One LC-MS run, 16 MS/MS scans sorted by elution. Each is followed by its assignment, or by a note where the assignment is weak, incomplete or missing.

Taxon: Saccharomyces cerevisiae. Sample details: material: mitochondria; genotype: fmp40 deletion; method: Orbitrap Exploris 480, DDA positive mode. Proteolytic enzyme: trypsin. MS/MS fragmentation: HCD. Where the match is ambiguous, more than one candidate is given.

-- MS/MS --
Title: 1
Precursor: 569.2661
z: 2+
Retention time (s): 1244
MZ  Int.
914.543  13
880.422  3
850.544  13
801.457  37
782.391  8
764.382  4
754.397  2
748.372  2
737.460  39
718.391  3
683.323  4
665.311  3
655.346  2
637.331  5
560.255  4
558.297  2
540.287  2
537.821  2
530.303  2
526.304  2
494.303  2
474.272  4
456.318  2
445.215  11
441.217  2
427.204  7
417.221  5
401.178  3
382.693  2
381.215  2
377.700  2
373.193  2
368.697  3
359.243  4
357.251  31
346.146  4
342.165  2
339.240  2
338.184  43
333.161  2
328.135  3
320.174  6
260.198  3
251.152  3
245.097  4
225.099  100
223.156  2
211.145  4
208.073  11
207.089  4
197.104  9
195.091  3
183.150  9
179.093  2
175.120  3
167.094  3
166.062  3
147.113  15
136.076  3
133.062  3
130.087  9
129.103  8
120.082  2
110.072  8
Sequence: QEN[+0.9840]QYDALR, 55%
Fragment ions:
mz,ion
175.120,y1+ +R
359.243,y3+ +AL
474.272,y4+ +D
637.331,y5+ +Y
880.422,y7+ +N[+0.9840]Q
748.372,y6-NH3+
560.255,parent-H2O++
136.076,immonium Y

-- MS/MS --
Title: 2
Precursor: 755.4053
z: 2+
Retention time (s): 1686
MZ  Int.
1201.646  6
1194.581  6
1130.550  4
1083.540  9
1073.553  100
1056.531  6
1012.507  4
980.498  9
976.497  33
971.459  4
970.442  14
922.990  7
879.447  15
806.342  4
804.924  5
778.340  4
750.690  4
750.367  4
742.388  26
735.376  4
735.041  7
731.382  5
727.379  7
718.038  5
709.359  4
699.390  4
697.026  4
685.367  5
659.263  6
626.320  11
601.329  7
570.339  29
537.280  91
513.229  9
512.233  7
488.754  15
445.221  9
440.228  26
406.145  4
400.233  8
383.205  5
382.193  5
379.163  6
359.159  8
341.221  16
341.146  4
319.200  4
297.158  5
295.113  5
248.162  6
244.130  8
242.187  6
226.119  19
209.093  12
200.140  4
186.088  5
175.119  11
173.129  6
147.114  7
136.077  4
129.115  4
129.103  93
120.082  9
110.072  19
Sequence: KANLLSSSNFEATK, 90%
Modifications: none
Bonds covered: 7 of 13
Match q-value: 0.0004
Protein: Cytochrome b-c1 complex subunit 1, mitochondrial (COR1, P07256)
Termini: one end was not made by the enzyme
Stretches of unproven order: K1-A2, N3-L4, N9-E11
Fragment ions:
mz,ion
147.114,y1+ +K
248.162,y2+ +T
319.200,y3+ +A
709.359,y6+ +NFE
970.442,y9+ +SSS
1083.540,y10+ +L
200.140,b2+ +KA
129.103,y1-H2O+
297.158,b3-NH3+
120.082,immonium F

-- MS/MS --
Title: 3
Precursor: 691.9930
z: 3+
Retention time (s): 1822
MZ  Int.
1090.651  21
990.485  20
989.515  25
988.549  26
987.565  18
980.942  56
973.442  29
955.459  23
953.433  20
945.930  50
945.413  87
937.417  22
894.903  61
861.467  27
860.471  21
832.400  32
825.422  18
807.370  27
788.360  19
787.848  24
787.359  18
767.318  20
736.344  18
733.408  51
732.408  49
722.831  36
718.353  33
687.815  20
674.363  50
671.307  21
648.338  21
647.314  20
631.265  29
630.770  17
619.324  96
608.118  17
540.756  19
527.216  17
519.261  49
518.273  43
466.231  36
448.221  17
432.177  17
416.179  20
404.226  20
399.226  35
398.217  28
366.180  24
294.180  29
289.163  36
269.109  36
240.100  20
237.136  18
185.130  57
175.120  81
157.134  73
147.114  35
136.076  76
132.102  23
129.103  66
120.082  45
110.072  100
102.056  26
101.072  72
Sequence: IATSQEAIDQYNAQATGDR with a sodium ion in place of a proton (+21.982 Da); the site is not settled, 90%
Protein: Succinate dehydrogenase assembly factor 4, mitochondrial (SDH8, P38345)
Fragment ions:
mz,ion
175.120,y1+ +R
448.221,y4+ +TGD
519.261,y5+ +A
647.314,y6+ +Q
718.353,y7+ +A
832.400,y8+ +N
630.770,y11++ +D[+21.9819]QY
722.831,y13++ +AI
787.359,y14++ +E
894.903,y16++ +SQ
945.413,y17++ +T
980.942,y18++ +A
185.130,b2+ +IA
157.134,a2+
416.179,internal-SQEA
101.072,immonium Q
102.056,immonium E
136.076,immonium Y

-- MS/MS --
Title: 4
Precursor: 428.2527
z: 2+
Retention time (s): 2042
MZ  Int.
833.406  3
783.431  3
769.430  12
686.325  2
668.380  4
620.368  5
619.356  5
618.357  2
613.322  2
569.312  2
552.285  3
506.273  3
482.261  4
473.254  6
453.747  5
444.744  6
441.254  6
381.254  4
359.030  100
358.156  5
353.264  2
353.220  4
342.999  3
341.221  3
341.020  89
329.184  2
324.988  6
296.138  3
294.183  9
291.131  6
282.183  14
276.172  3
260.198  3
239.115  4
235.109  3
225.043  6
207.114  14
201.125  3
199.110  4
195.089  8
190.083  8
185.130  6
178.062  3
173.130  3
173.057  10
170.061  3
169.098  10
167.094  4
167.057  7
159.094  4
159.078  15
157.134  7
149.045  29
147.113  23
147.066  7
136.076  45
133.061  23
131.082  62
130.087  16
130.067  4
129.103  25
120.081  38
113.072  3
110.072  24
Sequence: IAPALVTGN, 75%
Fragment ions:
mz,ion
133.061,y1+ +N
190.083,y2+ +G
291.131,y3+ +T
185.130,b2+ +IA
282.183,b3+ +P
353.220,b4+ +A
173.057,y2-NH3+
157.134,a2+

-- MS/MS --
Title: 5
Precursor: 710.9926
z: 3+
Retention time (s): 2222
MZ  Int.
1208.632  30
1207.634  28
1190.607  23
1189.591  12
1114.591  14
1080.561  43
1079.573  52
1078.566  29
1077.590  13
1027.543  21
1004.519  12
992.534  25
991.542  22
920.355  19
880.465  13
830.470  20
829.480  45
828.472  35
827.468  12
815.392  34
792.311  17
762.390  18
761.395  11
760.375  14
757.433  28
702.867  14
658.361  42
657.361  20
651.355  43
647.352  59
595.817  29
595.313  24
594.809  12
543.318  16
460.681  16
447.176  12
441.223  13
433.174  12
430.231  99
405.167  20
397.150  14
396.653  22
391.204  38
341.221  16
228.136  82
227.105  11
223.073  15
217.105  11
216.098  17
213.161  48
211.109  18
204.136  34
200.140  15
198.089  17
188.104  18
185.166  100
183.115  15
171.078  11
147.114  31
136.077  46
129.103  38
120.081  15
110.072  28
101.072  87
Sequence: HGHN[+0.9840]ETDQPSFTQPLMYK, 85%
Modifications: deamidation on N4
Bonds covered: 8 of 17
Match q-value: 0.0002
Protein: 2-oxoglutarate dehydrogenase, mitochondrial (KGD1, P20967)
Stretches of unproven order: H1-N4, E5-D7, P9-S10, T12-Q13, P14-L15, M16-Y17
Fragment ions:
mz,ion
147.114,y1+ +K
441.223,y3+ +MY
651.355,y5+ +PL
880.465,y7+ +TQ
1027.543,y8+ +F
447.176,b4+
396.653,b7++ +ETD
920.355,b8+ +Q
460.681,b8++
129.103,y1-H2O+
762.390,y6-NH3+
101.072,immonium Q
110.072,immonium H
120.081,immonium F
136.077,immonium Y

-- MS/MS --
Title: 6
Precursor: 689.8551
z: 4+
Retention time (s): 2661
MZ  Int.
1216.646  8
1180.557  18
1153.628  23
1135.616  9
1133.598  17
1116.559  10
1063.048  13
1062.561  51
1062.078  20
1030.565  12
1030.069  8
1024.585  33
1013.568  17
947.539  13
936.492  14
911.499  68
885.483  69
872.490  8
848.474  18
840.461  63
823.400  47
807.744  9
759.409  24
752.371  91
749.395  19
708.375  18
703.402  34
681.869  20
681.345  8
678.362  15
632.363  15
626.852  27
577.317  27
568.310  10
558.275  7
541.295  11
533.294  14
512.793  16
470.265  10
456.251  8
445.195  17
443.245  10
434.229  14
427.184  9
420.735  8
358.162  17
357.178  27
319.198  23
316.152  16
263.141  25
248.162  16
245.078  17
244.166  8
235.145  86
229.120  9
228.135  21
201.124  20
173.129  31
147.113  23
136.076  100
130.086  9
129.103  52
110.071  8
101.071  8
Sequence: unknown

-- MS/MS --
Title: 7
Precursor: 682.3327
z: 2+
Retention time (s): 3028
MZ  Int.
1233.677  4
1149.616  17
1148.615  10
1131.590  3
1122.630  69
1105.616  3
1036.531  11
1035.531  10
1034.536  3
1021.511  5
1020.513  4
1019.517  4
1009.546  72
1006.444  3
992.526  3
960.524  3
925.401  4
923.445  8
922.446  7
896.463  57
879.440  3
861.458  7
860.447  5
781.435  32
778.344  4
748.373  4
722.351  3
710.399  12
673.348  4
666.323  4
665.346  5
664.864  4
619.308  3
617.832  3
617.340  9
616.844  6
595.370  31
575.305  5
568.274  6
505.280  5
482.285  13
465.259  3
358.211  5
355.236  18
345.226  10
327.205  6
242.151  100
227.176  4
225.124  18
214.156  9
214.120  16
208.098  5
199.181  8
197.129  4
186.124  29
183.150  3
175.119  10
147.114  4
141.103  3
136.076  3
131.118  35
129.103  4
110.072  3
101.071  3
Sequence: no confident match

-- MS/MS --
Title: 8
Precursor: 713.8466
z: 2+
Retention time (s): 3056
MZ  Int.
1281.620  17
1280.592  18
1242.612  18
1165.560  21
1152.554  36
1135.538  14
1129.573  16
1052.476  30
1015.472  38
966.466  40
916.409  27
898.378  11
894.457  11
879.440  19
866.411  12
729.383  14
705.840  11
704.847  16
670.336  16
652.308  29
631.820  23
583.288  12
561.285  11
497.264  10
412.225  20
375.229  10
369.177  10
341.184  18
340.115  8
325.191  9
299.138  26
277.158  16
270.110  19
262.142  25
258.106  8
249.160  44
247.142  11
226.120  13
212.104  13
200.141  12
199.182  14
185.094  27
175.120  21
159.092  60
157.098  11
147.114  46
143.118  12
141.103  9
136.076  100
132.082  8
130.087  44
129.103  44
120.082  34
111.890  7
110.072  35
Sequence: SPNIVFADADLDK with a sodium ion in place of a proton (+21.982 Da) (unlocalised), 90%
Protein: Aldehyde dehydrogenase 5, mitochondrial (ALD5, P40047)
Fragment ions:
mz,ion
147.114,y1+ +K
262.142,y2+ +D
375.229,y3+ +L
561.285,y5+ +AD
916.409,y8+ +FAD[+21.9819]
1015.472,y9+ +V
1242.612,y11+ +NI
670.336,y12++ +P
185.094,b2+ +SP
299.138,b3+ +N
412.225,b4+ +I
866.411,b8+
1052.476,b10+ +AD
1165.560,b11+ +L
1280.592,b12+ +D
129.103,y1-H2O+
130.087,y1-NH3+
157.098,a2+
704.847,parent-H2O++
325.191,internal-PNI
120.082,immonium F

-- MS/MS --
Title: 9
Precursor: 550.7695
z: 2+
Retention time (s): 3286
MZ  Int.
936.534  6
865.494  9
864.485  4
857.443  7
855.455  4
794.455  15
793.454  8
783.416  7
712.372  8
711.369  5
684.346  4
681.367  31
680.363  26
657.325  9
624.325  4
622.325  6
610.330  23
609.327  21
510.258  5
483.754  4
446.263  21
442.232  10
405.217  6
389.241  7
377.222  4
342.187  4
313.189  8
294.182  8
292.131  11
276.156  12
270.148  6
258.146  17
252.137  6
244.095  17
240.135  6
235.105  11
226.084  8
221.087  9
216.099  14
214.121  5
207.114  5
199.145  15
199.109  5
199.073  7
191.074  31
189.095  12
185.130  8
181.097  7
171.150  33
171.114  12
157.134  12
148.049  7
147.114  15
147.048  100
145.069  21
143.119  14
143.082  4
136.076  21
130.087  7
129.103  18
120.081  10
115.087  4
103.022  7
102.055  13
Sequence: NESIFSEFK, 80%
Fragment ions:
mz,ion
147.114,y1+ +K
294.182,y2+ +F
510.258,y4+ +SE
657.325,y5+ +F
857.443,y7+ +SI
244.095,b2+ +NE
129.103,y1-H2O+
130.087,y1-NH3+
405.217,y3-H2O+
226.084,b2-H2O+
216.099,a2+
102.055,immonium E
120.081,immonium F

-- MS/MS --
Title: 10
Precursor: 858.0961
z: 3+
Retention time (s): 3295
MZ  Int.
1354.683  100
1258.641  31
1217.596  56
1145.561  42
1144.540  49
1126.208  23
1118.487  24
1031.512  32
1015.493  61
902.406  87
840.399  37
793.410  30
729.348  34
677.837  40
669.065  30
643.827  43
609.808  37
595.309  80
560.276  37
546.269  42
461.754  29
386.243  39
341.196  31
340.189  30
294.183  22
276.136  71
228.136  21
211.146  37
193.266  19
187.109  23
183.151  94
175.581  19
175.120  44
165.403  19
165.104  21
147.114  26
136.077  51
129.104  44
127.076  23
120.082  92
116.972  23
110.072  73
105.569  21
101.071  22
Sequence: FQIHN[+0.9840]GKEYVPIEISEDMVGHK isolated at M+1, 90%
Modifications: deamidation on N5
Bonds covered: 7 of 21
Protein: Small ribosomal subunit protein uS19m (RSM19, P53733)
Stretches of unproven order: F1-Q2, I3-V10, P11-I12, S15-V19, G20-H21
Fragment ions:
mz,ion
147.114,y1+ +K
341.196,y3+ +GH
902.406,y8+
1015.493,y9+ +I
1144.540,y10+ +E
1354.683,y12+ +PI
677.837,y12++
276.136,b2+ +FQ
1217.596,b10+
129.104,y1-H2O+
183.151,internal-PI-CO
211.146,internal-PI
340.189,internal-PIE
101.071,immonium Q
110.072,immonium H
120.082,immonium F
136.077,immonium Y

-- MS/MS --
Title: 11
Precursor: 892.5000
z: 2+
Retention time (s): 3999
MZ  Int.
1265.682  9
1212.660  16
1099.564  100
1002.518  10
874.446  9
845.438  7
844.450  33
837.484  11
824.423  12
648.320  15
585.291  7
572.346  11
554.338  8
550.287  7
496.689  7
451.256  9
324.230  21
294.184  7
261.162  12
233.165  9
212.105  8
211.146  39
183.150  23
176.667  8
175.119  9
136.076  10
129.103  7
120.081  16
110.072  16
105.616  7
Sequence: LFTPLLPSAPVGTVDEK, 90%
Modifications: none
Bonds covered: 6 of 16
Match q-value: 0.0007
Protein: Rotenone-insensitive NADH-ubiquinone oxidoreductase, mitochondrial (NDI1, P32340)
Termini: one end was not made by the enzyme
Stretches of unproven order: L1-F2, T3-L5, S8-A9, P10-V11, G12-K17
Fragment ions:
mz,ion
648.320,y6+
844.450,y8+ +PV
1002.518,y10+ +SA
1099.564,y11+ +P
550.287,y11++
1212.660,y12+ +L
261.162,b2+ +LF
572.346,b5+ +TPL
129.103,y1-H2O+
554.338,b5-H2O+
233.165,a2+
183.150,internal-PL-CO
211.146,internal-PL
324.230,internal-PLL
120.081,immonium F

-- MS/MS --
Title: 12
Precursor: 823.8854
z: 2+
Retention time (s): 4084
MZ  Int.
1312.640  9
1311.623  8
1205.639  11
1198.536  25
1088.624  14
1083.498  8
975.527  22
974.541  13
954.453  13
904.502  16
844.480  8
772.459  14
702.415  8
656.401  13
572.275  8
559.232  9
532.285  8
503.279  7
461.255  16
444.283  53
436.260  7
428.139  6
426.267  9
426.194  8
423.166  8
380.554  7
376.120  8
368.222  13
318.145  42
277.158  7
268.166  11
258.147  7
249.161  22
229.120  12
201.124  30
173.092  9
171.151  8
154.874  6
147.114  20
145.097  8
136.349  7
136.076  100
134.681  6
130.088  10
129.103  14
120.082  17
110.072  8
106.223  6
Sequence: ATYIDEMYQAWQK, 99%
Modifications: none
Bonds covered: 8 of 12
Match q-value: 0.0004
Protein: 2-oxoglutarate dehydrogenase, mitochondrial (KGD1, P20967)
Termini: one end was not made by the enzyme
Stretches of unproven order: A1-T2, M7-Q9, W11-Q12
Fragment ions:
mz,ion
147.114,y1+ +K
461.255,y3+ +WQ
532.285,y4+ +A
954.453,y7+ +MYQ
1083.498,y8+ +E
1198.536,y9+ +D
1311.623,y10+ +I
173.092,b2+ +AT
129.103,y1-H2O+
130.088,y1-NH3+
258.147,y2-NH3+
318.145,b3-H2O+
145.097,a2+
376.120,internal-DEM
136.076,immonium Y

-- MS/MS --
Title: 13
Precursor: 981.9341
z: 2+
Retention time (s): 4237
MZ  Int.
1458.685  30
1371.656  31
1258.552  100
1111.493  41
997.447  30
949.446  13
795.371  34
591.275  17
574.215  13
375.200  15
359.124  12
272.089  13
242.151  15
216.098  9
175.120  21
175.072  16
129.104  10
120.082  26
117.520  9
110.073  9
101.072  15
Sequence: DSSSQSIFNW[+15.9949]GFSEAER, 90%
Modifications: oxidation on W10
Bonds covered: 9 of 16
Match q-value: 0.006
Protein: Mitochondrial outer membrane protein OM45 (OM45, P16547)
Stretches of unproven order: D1-Q5, G11-F12, S13-E14, A15-E16
Fragment ions:
mz,ion
175.120,y1+ +R
375.200,y3+ +AE
591.275,y5+ +SE
795.371,y7+ +GF
997.447,y8+ +W[+15.9949]
1111.493,y9+ +N
1258.552,y10+ +F
1371.656,y11+ +I
1458.685,y12+ +S
272.089,b3-H2O+
359.124,b4-H2O+
574.215,b6-H2O+
175.072,a2+
216.098,internal-SQ
101.072,immonium Q
120.082,immonium F

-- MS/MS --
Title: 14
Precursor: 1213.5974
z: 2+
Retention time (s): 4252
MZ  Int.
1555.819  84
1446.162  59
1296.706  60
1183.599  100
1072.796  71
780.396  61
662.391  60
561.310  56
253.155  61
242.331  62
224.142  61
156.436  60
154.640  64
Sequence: IM[+15.9949]FFDEATSALDTHTEQALLR isolated at M+1, 60%
Fragment ions:
mz,ion
1183.599,y10+
1296.706,y11+ +L
1555.819,y14+ +TSA

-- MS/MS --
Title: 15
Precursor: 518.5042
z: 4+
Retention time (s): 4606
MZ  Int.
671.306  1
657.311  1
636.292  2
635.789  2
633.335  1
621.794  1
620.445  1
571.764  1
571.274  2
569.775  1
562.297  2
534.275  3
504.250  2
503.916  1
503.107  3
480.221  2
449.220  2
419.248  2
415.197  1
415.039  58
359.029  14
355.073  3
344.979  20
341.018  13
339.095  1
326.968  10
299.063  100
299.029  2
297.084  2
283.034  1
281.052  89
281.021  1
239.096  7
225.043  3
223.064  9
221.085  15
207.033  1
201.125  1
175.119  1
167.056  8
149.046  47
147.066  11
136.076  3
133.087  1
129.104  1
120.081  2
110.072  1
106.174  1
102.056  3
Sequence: REYLLEELGEAPVDLMR plus a calcium ion in place of two protons (+37.947 Da), site not determined, 40%
Fragment ions:
mz,ion
175.119,y1+ +R
419.248,y3+ +LM
534.275,y4+ +D
633.335,y5+ +V
449.220,b3+ +REY
562.297,b4+ +L
571.274,b9++
635.789,b10++ +E
671.306,b11++ +A
102.056,immonium E
136.076,immonium Y
636.292,b10++ M+1

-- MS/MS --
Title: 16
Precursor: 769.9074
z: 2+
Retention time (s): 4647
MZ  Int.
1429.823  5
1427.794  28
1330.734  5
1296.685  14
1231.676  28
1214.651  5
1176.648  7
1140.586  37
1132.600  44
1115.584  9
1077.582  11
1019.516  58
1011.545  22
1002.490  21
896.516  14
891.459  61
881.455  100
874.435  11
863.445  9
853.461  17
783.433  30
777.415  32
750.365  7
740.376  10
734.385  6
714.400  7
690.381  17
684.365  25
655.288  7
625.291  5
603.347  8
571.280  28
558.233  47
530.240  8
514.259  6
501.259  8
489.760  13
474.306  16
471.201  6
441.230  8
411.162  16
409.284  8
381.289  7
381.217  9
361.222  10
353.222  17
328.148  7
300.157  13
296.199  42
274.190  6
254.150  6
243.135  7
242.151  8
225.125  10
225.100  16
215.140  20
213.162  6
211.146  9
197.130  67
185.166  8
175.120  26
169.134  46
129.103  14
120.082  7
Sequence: ELGVEDIVLGMAHR, 99%
Modifications: none
Bonds covered: 10 of 13
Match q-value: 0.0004
Protein: 2-oxoglutarate dehydrogenase, mitochondrial (KGD1, P20967)
Termini: one end was not made by the enzyme
Stretches of unproven order: E1-L2, M11-H13
Fragment ions:
mz,ion
175.120,y1+ +R
514.259,y4+ +MAH
571.280,y5+ +G
684.365,y6+ +L
783.433,y7+ +V
896.516,y8+ +I
1011.545,y9+ +D
1140.586,y10+ +E
1296.685,y12+ +GV
243.135,b2+ +EL
300.157,b3+ +G
225.125,b2-H2O+
381.217,b4-H2O+
625.291,b6-H2O+
215.140,a2+